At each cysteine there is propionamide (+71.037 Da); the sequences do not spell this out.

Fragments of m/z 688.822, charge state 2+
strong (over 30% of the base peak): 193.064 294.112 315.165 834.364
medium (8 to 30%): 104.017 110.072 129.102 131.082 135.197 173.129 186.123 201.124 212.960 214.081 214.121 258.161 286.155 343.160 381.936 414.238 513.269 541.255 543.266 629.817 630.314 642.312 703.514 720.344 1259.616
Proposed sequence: SLNVEPDGTGLTC
ID confidence: almost certain
Chemical formula: C56H93N15O23S; Calculated mass: 1375.6289 Da; Share of listed intensity explained: 50%; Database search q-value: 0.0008; Protein: Peroxiredoxin-5, mitochondrial (PRDX5, Q9BGI1); Position in protein: 197-209
Fragment matches:
193.064,y1
294.112,y2
834.364,y8
201.124,b2
315.165,b3
414.238,b4
173.129,a2
343.160,internal-NVE

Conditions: The sample was taken from Bos taurus. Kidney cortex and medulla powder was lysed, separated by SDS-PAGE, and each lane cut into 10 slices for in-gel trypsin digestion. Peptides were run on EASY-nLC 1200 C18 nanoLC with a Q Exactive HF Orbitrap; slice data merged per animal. Sample conditions: strain: German Holstein; material: kidney cortex and medulla; medium: total mixed ration, 15% crude protein. The digesting enzyme was trypsin. The data come from Q Exactive HF.